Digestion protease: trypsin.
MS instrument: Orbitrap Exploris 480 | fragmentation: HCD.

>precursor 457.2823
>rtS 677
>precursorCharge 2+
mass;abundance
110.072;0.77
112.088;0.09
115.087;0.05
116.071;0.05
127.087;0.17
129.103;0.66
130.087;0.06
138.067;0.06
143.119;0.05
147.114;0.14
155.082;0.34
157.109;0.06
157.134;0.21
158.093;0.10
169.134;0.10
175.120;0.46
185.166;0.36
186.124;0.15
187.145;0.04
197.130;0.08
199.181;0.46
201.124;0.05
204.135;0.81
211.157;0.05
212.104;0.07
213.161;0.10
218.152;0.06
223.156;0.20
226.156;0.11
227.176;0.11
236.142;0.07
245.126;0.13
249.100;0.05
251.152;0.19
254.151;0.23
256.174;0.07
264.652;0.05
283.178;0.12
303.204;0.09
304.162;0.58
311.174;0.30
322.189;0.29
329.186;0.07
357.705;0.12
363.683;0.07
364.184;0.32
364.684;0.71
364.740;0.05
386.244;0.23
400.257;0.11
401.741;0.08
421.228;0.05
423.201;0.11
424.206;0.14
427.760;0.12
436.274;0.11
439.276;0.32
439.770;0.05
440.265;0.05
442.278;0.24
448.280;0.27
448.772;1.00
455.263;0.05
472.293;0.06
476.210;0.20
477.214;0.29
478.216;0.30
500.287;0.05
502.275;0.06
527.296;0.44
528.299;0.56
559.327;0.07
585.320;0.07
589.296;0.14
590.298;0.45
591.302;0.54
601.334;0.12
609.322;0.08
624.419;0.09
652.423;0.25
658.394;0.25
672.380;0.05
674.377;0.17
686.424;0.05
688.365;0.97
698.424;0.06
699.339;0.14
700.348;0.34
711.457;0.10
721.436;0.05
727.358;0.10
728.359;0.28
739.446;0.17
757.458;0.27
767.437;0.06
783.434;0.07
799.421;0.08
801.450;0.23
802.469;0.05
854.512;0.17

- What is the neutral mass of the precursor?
  Multiplying (m/z − 1.00728) by 2 gives a neutral mass of 912.550 Da.

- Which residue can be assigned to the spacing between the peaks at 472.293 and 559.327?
  It works out to 87.034, which fits serine (S) (residue mass 87.032).

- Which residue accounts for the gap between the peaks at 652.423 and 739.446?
  Subtraction gives 87.023, which matches the residue mass of serine (S) (87.032).

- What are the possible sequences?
    RVVSPLSR, 90%

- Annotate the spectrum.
  112.09 = imm. R-NH3 | 157.11 = y1-H2O | 158.09 = y1-NH3 | 175.12 = y1 | 245.13 = y2-NH3 | 256.17 = b2 | 442.28 = b4 | 448.28 = prec-H2O^2+ | 448.77 = prec-NH3^2+ | 455.26 = y4-NH3 | 472.29 = y4 | 559.33 = y5 | 624.42 = a6 | 652.42 = b6 | 658.39 = y6 | 711.46 = a7 | 721.44 = b7-H2O | 739.45 = b7 | 757.46 = y7